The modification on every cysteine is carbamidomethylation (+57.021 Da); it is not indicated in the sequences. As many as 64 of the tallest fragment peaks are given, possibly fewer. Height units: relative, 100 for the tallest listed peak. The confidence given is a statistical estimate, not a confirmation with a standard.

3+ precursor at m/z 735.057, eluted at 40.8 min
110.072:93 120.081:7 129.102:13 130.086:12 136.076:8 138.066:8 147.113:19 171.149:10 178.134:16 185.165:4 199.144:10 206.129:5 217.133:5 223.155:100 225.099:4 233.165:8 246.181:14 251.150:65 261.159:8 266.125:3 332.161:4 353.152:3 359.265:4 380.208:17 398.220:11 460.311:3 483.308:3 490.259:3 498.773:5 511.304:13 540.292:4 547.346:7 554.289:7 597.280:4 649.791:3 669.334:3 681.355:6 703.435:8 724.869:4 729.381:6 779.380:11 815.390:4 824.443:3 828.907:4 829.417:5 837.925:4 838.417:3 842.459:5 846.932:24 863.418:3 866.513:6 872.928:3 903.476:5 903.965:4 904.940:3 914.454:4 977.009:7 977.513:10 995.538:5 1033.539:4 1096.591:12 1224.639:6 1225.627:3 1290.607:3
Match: HIFLPFSHQTEYGVSTLVK
Estimated probability: 99%
PTMs: none
Molecular formula: C104H155N25O28
Calculated mass: 2202.1473 Da
Intensity explained: 84%
Species: Salmo salar
Observed mass: 2202.149 Da
What each peak is:
110.072 93 H immonium
120.081 7 F immonium
129.102 13 y1-H2O
130.086 12 y1-NH3
136.076 8 Y immonium
138.066 8 unassigned
147.113 19 y1
171.149 10 unassigned
178.134 16 unassigned
185.165 4 unassigned
199.144 10 unassigned
206.129 5 unassigned
217.133 5 unassigned
223.155 100 a2
225.099 4 int. SH
233.165 8 int. IF-CO
246.181 14 y2
251.150 65 b2
261.159 8 int. IF
266.125 3 int. HQ
332.161 4 int. PFS
353.152 3 unassigned
359.265 4 y3
380.208 17 b3-H2O
398.220 11 b3
460.311 3 y4
483.308 3 a4
490.259 3 b8++
498.773 5 unassigned
511.304 13 b4
540.292 4 y10-NH3++
547.346 7 y5
554.289 7 b9++
597.280 4 int. PFSHQ
649.791 3 unassigned
669.334 3 b11++
681.355 6 y12++
703.435 8 y7
724.869 4 y13++
729.381 6 p-NH3+++
779.380 11 b13++
815.390 4 unassigned
824.443 3 b7-H2O
828.907 4 b14++
829.417 5 unassigned
837.925 4 y15-H2O++
838.417 3 y15-NH3++
842.459 5 b7
846.932 24 y15++
863.418 3 b15-H2O++
866.513 6 unassigned
872.928 3 unassigned
903.476 5 y16++
903.965 4 unassigned
904.940 3 unassigned
914.454 4 unassigned
977.009 7 y17++
977.513 10 y17++ 13C
995.538 5 y9
1033.539 4 y18++
1096.591 12 y10
1224.639 6 y11
1225.627 3 unassigned
1290.607 3 unassigned

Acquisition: Biological source: Salmo salar. The sample: material: blood serum. The protein sample was treated with trypsin for digestion. Run on Q Exactive, fragmented with HCD.